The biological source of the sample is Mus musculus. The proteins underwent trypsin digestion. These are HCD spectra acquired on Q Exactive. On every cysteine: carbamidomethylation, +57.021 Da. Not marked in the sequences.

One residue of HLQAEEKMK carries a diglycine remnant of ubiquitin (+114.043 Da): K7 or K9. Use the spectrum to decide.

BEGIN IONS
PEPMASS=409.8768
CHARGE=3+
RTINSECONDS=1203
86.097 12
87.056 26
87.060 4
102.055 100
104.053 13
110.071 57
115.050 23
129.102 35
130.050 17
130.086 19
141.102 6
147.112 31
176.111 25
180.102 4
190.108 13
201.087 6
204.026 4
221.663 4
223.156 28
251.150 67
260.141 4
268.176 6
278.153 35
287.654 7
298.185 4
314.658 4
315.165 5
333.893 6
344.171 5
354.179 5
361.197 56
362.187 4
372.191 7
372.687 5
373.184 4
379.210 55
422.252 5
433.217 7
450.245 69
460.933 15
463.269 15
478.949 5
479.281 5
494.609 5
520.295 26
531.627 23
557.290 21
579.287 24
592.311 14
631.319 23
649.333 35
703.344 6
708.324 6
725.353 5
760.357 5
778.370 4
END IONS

K7 is the site: HLQAEEK[GG]MK. The fragment evidence, y1+ at 147.112 and y2+ at 278.153, agrees with K7 but not with K9.

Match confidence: 99%
Peaks accounted for: y1+ at 147.112; y2+ at 278.153; y3+ at 520.295; y4+ at 649.333; y5+ at 778.370; b2+ at 251.150; b3+ at 379.210; b3++ at 190.108; b4+ at 450.245; b5+ at 579.287; b6+ at 708.324; y1-H2O+ at 129.102; y1-NH3+ at 130.086; y2-H2O+ at 260.141; y4-H2O+ at 631.319; y5-H2O+ at 760.357; b3-H2O+ at 361.197; b4-NH3+ at 433.217; a2+ at 223.156; a4+ at 422.252; int AE at 201.087; immonium L/I at 86.097; immonium E at 102.055; immonium M at 104.053; immonium H at 110.071